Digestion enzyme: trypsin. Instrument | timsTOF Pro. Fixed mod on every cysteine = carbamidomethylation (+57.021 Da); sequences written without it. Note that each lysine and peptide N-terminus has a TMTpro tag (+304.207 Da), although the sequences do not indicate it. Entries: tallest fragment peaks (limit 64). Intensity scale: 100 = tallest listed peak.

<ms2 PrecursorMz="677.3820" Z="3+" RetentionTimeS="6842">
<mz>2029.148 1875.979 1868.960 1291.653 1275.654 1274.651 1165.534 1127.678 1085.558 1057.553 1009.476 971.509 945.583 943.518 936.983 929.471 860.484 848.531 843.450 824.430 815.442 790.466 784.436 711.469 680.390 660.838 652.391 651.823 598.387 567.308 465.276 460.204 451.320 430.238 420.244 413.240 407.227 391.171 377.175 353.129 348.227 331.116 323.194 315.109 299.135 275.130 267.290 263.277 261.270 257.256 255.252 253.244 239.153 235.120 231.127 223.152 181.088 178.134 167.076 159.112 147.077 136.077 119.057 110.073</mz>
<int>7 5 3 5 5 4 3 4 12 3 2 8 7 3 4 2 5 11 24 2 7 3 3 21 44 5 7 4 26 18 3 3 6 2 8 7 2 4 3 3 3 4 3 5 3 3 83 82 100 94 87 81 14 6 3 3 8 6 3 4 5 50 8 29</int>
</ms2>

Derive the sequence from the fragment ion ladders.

Taking the precursor at m/z 677.3820 with its charge of 3+, we get a neutral mass of 2029.124 Da.

The y ions, taken from the C-terminus, build up from water plus a proton (19.018):
y1 451.320: +432.302 = K(+304.21)
y2 598.387: +147.067 = F
y3 711.469: +113.082 = L/I
y4 848.531: +137.062 = H
y5 945.583: +97.052 = P
Last y ion to whole peptide (MH+): 1084.55 = a gap (residues unknown)

b ions: N-terminus first, starting mass one proton (1.007):
b1 420.244: +419.237 = D with the terminal +304.21
b2 567.308: +147.064 = F
b3 680.390: +113.082 = L/I
b4 843.450: +163.060 = Y
b5 971.509: +128.059 = Q
b6 1085.558: +114.049 = N

The spectrum matches DFIYQNPHIFK, whose calculated mass is 2029.128 Da. The steps do not tell L from I, so the letters chosen there are not shown by the ladders.

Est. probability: 0.99
Assigned peaks: y1 451.32 | y2 598.39 | y3 711.47 | y4 848.53 | y5 945.58 | b1 420.24 | b2 567.31 | b3 680.39 | b4 843.45 | b5 971.51 | b6 1085.56 | b8-NH3++ 651.82 | a3 652.39 | a5 943.52 | imm(H) 110.07 | imm(Y) 136.08